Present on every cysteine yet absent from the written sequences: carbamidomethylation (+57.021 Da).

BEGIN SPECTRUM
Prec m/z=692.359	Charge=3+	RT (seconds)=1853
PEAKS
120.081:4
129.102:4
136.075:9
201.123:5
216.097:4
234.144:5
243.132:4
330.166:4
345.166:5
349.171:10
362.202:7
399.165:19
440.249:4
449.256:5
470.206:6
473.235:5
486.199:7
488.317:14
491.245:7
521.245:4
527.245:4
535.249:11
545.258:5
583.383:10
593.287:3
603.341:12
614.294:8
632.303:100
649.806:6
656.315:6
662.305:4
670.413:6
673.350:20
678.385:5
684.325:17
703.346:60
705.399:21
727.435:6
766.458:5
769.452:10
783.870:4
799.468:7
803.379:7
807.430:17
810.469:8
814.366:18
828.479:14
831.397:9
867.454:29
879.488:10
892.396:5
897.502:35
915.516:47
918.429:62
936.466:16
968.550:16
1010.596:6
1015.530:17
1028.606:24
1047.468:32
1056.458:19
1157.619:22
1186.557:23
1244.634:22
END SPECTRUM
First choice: KILEVSGTSLESQAPWDSK
ID confidence: firm, 99%
Next best: nothing close
Monoisotopic mass: 2074.0582 Da
Explained intensity: 57%
Bond coverage: 13 of 18
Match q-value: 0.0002
Neutral mass: 2074.055 Da
Peak identities:
m/z 129.102: y1-H2O
m/z 201.123: internal SL
m/z 216.097: internal SQ
m/z 234.144: y2
m/z 243.132: internal LE
m/z 330.166: internal SLE
m/z 349.171: y3
m/z 399.165: internal PWD
m/z 449.256: b9-H2O(2+)
m/z 470.206: internal APWD
m/z 486.199: internal PWDS
m/z 535.249: y4
m/z 583.383: b5
m/z 614.294: y5-H2O
m/z 632.303: y5
m/z 670.413: b6
m/z 703.346: y6
m/z 727.435: b7
m/z 810.469: b8-H2O
m/z 814.366: y7-NH3
m/z 828.479: b8
m/z 831.397: y7
m/z 897.502: b9-H2O
m/z 915.516: b9
m/z 918.429: y8
m/z 1010.596: b10-H2O
m/z 1028.606: b10
m/z 1047.468: y9

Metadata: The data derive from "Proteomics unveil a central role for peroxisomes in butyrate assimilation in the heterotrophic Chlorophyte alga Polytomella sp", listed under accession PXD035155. Sample from Polytomella sp. SAG 198.80. Digestion was done with trypsin. Analysis was carried out on Q Exactive HF.